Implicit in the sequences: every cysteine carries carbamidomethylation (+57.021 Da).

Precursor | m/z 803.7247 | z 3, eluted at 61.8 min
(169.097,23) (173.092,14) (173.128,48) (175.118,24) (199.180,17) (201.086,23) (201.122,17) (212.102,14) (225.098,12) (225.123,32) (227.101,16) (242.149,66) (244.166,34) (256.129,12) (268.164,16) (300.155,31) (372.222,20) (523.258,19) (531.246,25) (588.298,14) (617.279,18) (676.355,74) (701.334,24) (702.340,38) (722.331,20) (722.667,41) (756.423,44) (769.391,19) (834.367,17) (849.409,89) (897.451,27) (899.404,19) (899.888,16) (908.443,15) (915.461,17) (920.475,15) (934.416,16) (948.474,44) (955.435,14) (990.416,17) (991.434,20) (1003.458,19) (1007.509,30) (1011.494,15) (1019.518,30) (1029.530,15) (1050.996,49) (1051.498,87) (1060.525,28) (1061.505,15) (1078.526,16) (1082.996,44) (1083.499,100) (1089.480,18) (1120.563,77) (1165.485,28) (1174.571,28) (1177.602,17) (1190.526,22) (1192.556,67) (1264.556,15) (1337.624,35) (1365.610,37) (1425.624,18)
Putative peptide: SLPNEEKDNYVTAVFNTDGAPK
P(correct): 0.90
PTMs: none
Theoretical neutral mass: 2408.1496 Da
Precursor error: +1.1 ppm
Bonds covered: 10 of 21
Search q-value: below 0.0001
Observed mass: 2408.152 Da
Labelled peaks: 244.166 = y2, 372.222 = y4, 588.298 = y6, 702.340 = y7, 849.409 = y8, 948.474 = y9, 1019.518 = y10, 1120.563 = y11, 201.122 = b2, 1190.526 = b10, 1083.499 = b20^2, 523.258 = b5-18, 722.331 = b13-18^2, 173.128 = a2

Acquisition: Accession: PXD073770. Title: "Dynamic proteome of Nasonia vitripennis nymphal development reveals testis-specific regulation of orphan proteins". The sample originates from Nasonia vitripennis. Proteins were digested with trypsin. Acquired on Q Exactive HF.